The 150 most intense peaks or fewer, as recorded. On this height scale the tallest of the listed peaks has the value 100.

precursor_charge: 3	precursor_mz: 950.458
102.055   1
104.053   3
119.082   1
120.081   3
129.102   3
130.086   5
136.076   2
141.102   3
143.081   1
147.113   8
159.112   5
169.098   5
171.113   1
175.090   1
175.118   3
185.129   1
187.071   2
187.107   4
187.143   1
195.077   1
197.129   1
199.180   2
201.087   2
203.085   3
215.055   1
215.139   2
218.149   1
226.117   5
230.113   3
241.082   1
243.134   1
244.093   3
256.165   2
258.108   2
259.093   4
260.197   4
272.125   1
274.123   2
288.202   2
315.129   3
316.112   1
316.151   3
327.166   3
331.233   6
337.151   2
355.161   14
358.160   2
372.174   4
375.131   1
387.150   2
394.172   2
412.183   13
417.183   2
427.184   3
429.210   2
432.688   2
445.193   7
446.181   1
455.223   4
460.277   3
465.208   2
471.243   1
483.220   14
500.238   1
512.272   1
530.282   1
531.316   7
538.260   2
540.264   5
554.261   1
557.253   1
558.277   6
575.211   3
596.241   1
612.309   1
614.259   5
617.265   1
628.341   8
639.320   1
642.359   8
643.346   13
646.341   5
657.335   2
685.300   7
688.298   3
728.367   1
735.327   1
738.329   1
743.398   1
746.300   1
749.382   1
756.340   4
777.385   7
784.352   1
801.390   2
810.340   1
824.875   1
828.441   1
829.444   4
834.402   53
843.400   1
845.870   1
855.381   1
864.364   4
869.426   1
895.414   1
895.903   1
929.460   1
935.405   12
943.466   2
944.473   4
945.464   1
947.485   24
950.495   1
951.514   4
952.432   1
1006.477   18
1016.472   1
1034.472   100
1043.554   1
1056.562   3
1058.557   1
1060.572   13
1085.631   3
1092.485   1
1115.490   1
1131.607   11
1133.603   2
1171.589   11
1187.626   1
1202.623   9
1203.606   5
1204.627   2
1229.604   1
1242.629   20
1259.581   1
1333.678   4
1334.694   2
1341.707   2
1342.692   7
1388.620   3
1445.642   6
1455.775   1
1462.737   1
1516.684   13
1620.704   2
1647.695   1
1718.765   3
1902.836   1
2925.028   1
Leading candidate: RGEFMNEAVPAGEGAMAAILGMDAEALK
Confidence: 0.99
Competing matches: none
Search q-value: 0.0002; Protein's organism: Bacillus subtilis; Order taken from the database: R1-N6, P10-G12, M16-A17
Matched peaks:
m/z 102.055: imm(E)
m/z 104.053: imm(M)
m/z 120.081: imm(F)
m/z 129.102: y1-H2O
m/z 130.086: y1-NH3
m/z 141.102: PA-CO internal
m/z 143.081: AA internal
m/z 147.113: y1
m/z 169.098: PA internal
m/z 171.113: AV internal
m/z 175.090: AM-CO internal
m/z 185.129: AI internal
m/z 187.071: GE internal
m/z 197.129: VP internal
m/z 201.087: EA internal
m/z 203.085: AM internal
m/z 226.117: PAG internal
m/z 244.093: NE internal
m/z 256.165: AAI internal
m/z 258.108: AGE internal
m/z 260.197: y2
m/z 272.125: AEA internal
m/z 274.123: AMA internal
m/z 315.129: NEA internal
m/z 316.112: DAE internal
m/z 331.233: y3
m/z 355.161: PAGE internal
m/z 375.131: MNE internal
m/z 387.150: DAEA internal
m/z 412.183: PAGEG internal
m/z 417.183: LGMD internal
m/z 432.688: b7^2
m/z 460.277: y4
m/z 483.220: PAGEGA internal
m/z 531.316: y5
m/z 646.341: y6
m/z 735.327: b6
m/z 777.385: y7
m/z 834.402: y8
m/z 864.364: b7
m/z 895.414: b18^2
m/z 935.405: b8
m/z 947.485: y9
m/z 1006.477: a9
m/z 1016.472: b9-H2O
m/z 1034.472: b9
m/z 1043.554: y10-NH3
m/z 1060.572: y10
m/z 1131.607: y11
m/z 1259.581: b12
m/z 1333.678: y13
m/z 1388.620: b13
m/z 1445.642: b14
m/z 1516.684: b15
m/z 1718.765: b17

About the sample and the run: The sample originates from Bacillus subtilis subsp. subtilis str. 168. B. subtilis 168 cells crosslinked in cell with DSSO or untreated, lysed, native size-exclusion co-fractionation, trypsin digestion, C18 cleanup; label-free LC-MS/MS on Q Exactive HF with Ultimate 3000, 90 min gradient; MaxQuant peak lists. Sample details: strain: 168. The protein sample was treated with trypsin for digestion.